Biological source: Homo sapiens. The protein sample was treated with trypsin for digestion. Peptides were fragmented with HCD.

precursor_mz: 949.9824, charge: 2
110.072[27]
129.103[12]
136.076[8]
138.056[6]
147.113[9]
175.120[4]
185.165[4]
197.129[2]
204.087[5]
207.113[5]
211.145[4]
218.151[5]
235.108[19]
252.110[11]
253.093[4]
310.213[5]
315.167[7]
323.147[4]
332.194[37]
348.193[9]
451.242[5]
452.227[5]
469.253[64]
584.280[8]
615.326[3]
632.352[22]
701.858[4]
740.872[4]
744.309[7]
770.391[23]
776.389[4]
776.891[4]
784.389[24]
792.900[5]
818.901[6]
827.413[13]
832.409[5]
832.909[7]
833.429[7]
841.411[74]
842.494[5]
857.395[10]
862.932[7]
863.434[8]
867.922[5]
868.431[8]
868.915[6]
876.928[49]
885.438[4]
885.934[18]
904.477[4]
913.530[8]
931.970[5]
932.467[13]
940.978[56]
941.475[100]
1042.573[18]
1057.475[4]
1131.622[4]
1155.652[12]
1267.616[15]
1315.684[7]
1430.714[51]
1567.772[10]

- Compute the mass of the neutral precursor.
  From (m/z − 1.00728) × 2 we get 1897.950 Da.

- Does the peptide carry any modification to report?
  Yes, list carbamidomethylation on C12.

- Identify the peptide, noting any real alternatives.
  * YALAGRPLAELC[+57.0215]DHNAK 0.99

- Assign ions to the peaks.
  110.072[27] [immonium H]
129.103[12] [y1-18]
136.076[8] [immonium Y]
138.056[6] [none]
147.113[9] [y1]
175.120[4] [none]
185.165[4] [none]
197.129[2] [none]
204.087[5] [none]
207.113[5] [a2]
211.145[4] [PL internal]
218.151[5] [y2]
235.108[19] [b2]
252.110[11] [HN internal]
253.093[4] [DH internal]
310.213[5] [none]
315.167[7] [y3-17]
323.147[4] [HNA internal]
332.194[37] [y3]
348.193[9] [b3]
451.242[5] [y4-18]
452.227[5] [y4-17]
469.253[64] [y4]
584.280[8] [y5]
615.326[3] [b6-17]
632.352[22] [b6]
701.858[4] [none]
740.872[4] [y13^2]
744.309[7] [y6]
770.391[23] [none]
776.389[4] [y14^2]
776.891[4] [y14^2 isotope]
784.389[24] [b14^2]
792.900[5] [none]
818.901[6] [none]
827.413[13] [none]
832.409[5] [b15-18^2]
832.909[7] [b15-18^2 isotope]
833.429[7] [none]
841.411[74] [b15^2]
842.494[5] [b8]
857.395[10] [y7]
862.932[7] [none]
863.434[8] [none]
867.922[5] [b16-18^2]
868.431[8] [b16-18^2 isotope]
868.915[6] [none]
876.928[49] [b16^2]
885.438[4] [none]
885.934[18] [none]
904.477[4] [none]
913.530[8] [b9]
931.970[5] [none]
932.467[13] [none]
940.978[56] [prec-18^2]
941.475[100] [prec-17^2]
1042.573[18] [b10]
1057.475[4] [y9]
1131.622[4] [none]
1155.652[12] [b11]
1267.616[15] [y11]
1315.684[7] [b12]
1430.714[51] [b13]
1567.772[10] [b14]

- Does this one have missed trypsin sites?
  Zero.

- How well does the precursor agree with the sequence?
  The expected m/z is 949.9807, making the error +1.8 ppm.

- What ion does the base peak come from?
  The peak at m/z 941.475 is assigned to prec-17^2, which represents the whole peptide after loss of ammonia.

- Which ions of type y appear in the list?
  y1, y2, y3, y4, y5, y6, y7, y9, y11, y13 and y14.